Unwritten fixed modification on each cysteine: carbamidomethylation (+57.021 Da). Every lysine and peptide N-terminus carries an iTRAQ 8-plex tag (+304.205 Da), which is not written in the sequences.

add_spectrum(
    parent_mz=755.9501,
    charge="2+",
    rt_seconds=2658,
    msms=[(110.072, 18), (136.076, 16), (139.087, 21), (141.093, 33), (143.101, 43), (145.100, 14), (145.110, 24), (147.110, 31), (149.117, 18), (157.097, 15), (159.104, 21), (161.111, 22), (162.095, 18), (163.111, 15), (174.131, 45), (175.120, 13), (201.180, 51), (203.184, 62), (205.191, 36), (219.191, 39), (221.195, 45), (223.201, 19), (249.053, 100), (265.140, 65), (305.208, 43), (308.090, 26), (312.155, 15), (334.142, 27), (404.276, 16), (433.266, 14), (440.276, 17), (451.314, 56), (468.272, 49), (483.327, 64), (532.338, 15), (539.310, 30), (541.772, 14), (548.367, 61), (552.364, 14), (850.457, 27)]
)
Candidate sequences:
1) YAPVDIPK (prob. 0.99)
Formula: C57[13C]14H115N15[15N]2O18
Theoretical neutral mass: 1509.9016 Da
Mass error: -10.6 ppm
Matched intensity: 25%
Bonds covered: 5 of 7
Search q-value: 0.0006
Neutral mass: 1509.886 Da
Order not fixed by the main ion series: P3-D5
Ions assigned:
immonium Y	136.076
cleaved tag	305.208
internal PVD	312.155
a1	440.276
y1	451.314
b1	468.272
b2	539.310
y2	548.367
b5	850.457

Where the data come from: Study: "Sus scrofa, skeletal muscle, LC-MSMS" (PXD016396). Species: Sus scrofa domesticus. Recorded for this sample: run type: fraction series; strain: Duroc x Landrace x Large White crossbred; material: longissimus dorsi skeletal muscle; multiplexed diets: control (1.31% lysine), lysine deficiency (0.83% lysine), lysine rescue, pooled reference; fraction: 14. Digestion was done with trypsin. The mass spectrometer used was Orbitrap Fusion, with HCD as the fragmentation method.